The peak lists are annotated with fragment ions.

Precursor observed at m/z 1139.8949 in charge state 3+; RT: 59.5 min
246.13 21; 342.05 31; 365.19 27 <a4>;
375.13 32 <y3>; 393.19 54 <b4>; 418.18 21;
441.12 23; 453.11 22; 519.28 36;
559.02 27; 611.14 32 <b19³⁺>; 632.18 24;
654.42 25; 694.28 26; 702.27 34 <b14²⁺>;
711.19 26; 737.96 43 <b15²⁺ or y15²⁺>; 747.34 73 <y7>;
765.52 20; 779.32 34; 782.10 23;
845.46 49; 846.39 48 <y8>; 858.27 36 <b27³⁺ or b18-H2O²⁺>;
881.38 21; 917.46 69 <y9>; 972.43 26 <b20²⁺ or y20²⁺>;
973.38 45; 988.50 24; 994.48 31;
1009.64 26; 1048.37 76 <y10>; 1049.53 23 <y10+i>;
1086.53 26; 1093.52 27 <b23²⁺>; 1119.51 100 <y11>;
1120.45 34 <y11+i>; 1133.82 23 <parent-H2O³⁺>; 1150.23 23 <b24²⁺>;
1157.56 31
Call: TPGHPEFGHTAGVDATTGPLGQGIAMAVGMAIAER
Est. probability: 90%
Next best: n/a
Mass error: +0.7 ppm
Matched intensity: 56%
Cleavages seen: 10 of 34
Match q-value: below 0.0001
Protein match: Transketolase (tkt, P45694)
Neutral mass: 3416.663 Da

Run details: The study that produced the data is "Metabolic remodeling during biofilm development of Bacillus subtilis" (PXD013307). The sample was prepared from Bacillus subtilis subsp. subtilis NCIB 3610 = ATCC 6051 = DSM 10. Recorded for this sample: strain: NCIB 3610; material: pellicle biofilm cells; time: 28 h. Digestion protease: trypsin. Fragmentation mode: HCD. Fragment tolerance: 0.5 m/z.